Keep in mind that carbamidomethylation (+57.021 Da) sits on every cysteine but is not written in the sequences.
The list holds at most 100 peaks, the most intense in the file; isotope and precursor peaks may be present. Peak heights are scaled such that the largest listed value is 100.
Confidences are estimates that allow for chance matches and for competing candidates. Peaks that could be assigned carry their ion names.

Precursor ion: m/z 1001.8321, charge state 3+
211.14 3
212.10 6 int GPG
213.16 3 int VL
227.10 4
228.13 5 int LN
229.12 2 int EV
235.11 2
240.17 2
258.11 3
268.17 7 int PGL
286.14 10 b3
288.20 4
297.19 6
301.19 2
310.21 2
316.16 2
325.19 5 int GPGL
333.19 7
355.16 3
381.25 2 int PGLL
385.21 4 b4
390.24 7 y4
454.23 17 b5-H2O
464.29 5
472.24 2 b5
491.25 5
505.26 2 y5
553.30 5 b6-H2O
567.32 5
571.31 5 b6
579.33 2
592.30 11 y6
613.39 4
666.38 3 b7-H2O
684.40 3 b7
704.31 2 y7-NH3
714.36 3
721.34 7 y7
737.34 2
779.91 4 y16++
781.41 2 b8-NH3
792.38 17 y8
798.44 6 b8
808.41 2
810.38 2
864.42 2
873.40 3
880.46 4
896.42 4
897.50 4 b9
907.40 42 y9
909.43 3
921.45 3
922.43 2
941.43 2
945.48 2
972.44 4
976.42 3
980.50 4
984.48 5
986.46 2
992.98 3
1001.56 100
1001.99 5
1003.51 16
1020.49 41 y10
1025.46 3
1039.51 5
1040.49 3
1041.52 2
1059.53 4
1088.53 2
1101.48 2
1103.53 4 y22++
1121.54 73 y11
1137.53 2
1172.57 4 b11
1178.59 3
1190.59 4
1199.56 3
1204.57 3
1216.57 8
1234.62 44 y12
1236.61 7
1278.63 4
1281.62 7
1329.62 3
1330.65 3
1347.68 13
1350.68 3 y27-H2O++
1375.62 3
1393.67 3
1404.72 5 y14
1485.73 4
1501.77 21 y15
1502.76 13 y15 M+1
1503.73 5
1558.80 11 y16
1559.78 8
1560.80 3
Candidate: VGEVSVLNVDCTTAGPGLLTLDAESDSGVK, probability 99%
Modifications: only the fixed ones; Monoisotopic mass: 3002.4754 Da; Matched intensity: 54%; Observed mass: 3002.474 Da

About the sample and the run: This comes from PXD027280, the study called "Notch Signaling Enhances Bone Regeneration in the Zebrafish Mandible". The analysed material came from Danio rerio. Homogenized mandible tissue protein (200 µg) digested by FASP with LysC and trypsin, C18 desalted; nanoUPLC 180 min reversed-phase gradient on Q Exactive HF, positive ESI, Top15 data-dependent HCD. The sample: material: regenerating mandible tissue. Cleavage enzyme: trypsin. Mass spectrometer used: Q Exactive HF. Note that fragments of known charge are reported as if singly charged.